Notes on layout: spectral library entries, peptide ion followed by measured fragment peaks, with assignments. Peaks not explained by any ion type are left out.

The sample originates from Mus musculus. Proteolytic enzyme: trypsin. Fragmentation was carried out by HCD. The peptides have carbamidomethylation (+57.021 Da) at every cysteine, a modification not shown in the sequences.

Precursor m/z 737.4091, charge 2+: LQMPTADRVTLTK
129.10 Th / 44 = y1-H2O
130.09 Th / 20 = y1-NH3
147.11 Th / 36 = y1
173.13 Th / 6 = int. VT-CO
201.12 Th / 9 = int. VT
225.12 Th / 18 = b2-NH3
242.15 Th / 100 = b2
248.16 Th / 18 = y2
373.19 Th / 12 = b3
551.32 Th / 28 = y10 2+
616.84 Th / 26 = y11 2+
680.86 Th / 5 = y12 2+
717.46 Th / 5 = y6
1083.61 Th / 5 = y10-H2O
1101.62 Th / 70 = y10
1226.65 Th / 6 = b11
1232.67 Th / 27 = y11
Confidence: almost certain

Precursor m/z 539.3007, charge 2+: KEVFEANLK
84.04 Th / 12 = imm E-H2O
84.08 Th / 85 = imm K-NH3
86.10 Th / 79 = imm L/I
101.11 Th / 11 = a1
102.06 Th / 14 = imm E
120.08 Th / 29 = imm F
129.10 Th / 100 = y1-H2O
130.09 Th / 28 = y1-NH3
147.11 Th / 43 = y1
240.13 Th / 22 = b2-H2O
258.14 Th / 14 = b2
260.20 Th / 8 = y2
339.20 Th / 7 = b3-H2O
357.21 Th / 7 = b3
820.45 Th / 13 = y7
Confidence: almost certain

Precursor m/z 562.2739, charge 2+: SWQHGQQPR
84.05 Th / 16 = imm Q-NH3
101.07 Th / 45 = imm Q
110.07 Th / 73 = imm H
158.09 Th / 10 = y1-NH3
175.12 Th / 43 = y1
246.12 Th / 59 = a2
255.14 Th / 11 = y2-NH3
272.17 Th / 37 = y2
274.12 Th / 46 = b2
361.69 Th / 48 = y6 2+
400.23 Th / 11 = y3
402.18 Th / 14 = b3
417.21 Th / 45 = y7-NH3 2+
528.29 Th / 10 = y4
553.27 Th / 11 = prec-H2O 2+
553.76 Th / 23 = prec-NH3 2+
585.31 Th / 93 = y5
722.37 Th / 100 = y6
850.42 Th / 34 = y7
Confidence: almost certain

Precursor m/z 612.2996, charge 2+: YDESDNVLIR
86.10 Th / 54 = imm L/I
87.06 Th / 11 = imm N
102.06 Th / 13 = imm E
136.08 Th / 100 = imm Y
175.12 Th / 34 = y1
251.10 Th / 20 = a2
279.10 Th / 24 = b2
288.20 Th / 10 = y2
401.29 Th / 14 = y3
614.40 Th / 11 = y5
729.42 Th / 9 = y6
816.46 Th / 20 = y7
945.50 Th / 18 = y8
1060.52 Th / 13 = y9
Confidence: almost certain